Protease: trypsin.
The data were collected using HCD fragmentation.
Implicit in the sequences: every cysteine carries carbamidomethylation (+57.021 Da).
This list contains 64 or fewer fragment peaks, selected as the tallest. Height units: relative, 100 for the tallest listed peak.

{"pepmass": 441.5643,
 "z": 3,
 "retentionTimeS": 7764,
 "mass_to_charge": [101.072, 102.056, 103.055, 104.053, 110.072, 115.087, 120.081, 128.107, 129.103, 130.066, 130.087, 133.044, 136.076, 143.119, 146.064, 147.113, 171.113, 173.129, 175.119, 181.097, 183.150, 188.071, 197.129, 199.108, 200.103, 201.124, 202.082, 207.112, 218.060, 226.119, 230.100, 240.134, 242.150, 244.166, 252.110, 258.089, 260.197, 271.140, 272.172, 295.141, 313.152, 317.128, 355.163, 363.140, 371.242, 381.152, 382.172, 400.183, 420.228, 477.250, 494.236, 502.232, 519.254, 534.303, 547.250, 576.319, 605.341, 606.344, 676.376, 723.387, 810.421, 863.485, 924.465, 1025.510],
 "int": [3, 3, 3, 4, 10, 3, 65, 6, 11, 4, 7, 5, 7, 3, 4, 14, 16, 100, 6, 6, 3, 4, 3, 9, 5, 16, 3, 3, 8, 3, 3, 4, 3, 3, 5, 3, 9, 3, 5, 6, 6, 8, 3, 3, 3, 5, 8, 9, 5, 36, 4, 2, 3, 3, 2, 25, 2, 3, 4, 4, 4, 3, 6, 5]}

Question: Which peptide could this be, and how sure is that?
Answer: SLPTNSFVGCLK
Confidence: confident, 99%
Could also be: none

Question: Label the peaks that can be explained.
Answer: 147.113 (y1 +K), 260.197 (y2 +L), 420.228 (y3 +C), 477.250 (y4 +G), 576.319 (y5 +V), 723.387 (y6 +F), 810.421 (y7 +S), 924.465 (y8 +N), 1025.510 (y9 +T), 201.124 (b2 +SL), 129.103 (y1-H2O), 130.087 (y1-NH3), 173.129 (a2), 171.113 (int. PT-CO), 181.097 (int. PT-H2O), 199.108 (int. PT), 202.082 (int. NS), 218.060 (int. GC), 295.141 (int. PTN-H2O), 313.152 (int. PTN), 317.128 (int. VGC), 400.183 (int. PTNS), 547.250 (int. PTNSF), 120.081 (imm. F), 133.044 (imm. C(cam))

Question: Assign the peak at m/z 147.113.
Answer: That peak, m/z 147.113, is y1: the last residue (K), charge 1+.

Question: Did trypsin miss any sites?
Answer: No.

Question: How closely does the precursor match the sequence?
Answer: The error is +0.8 ppm relative to the theoretical m/z of 441.5640.

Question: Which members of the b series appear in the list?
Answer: b2.